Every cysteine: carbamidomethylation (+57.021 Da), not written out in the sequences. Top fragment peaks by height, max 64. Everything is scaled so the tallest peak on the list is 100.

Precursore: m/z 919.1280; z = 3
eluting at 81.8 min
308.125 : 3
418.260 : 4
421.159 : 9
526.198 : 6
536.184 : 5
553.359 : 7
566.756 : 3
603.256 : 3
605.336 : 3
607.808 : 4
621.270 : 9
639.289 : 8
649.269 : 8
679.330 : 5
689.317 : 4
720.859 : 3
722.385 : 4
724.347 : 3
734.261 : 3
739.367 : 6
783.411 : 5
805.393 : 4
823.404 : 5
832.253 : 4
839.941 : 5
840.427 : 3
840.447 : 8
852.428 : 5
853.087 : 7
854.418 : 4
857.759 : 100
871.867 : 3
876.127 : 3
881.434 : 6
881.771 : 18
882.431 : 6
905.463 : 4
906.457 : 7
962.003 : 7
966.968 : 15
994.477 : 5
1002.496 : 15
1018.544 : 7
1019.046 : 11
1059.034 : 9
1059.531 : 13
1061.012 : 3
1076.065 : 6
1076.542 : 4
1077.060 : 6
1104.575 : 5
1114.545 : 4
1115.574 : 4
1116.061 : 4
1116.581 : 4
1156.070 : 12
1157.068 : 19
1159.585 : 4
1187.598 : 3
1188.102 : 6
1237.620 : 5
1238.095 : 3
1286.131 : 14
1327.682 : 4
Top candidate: LAPYCDLIMTHLLTCLGDDKLHR [99%]
Elemental formula: C120H195N33O35S3
Calculated monoisotopic mass: 2754.3655 Da
Error: -1.2 ppm
Explained intensity: 50%
Bonds covered: 14 of 22
Precursor neutral mass: 2754.362 Da
Order not shown by the fragments: T10-L12, T14-L16, K20-R23
Peak assignments:
y21+++	857.759
b20-H2O++	1157.068
y21++	1286.131
y19++	1156.070
y17++ isotope	1019.046
int PYCDL	649.269
y14++ isotope	840.447
y16++	962.003
y4+	553.359
y17++	1018.544
y18++	1076.065
y22+++	881.434
y7-NH3+	823.404
int PYCD	536.184
y20++	1237.620
y14++	839.941
y6+	783.411
y15++	905.463
y10++	607.808
y11+	1327.682
y7+	840.427

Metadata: Origin (species): Adineta vaga. Sample conditions: material: whole animal soluble protein extract. Proteins were proteolysed with trypsin. Tandem mass spectra were obtained on timsTOF Pro.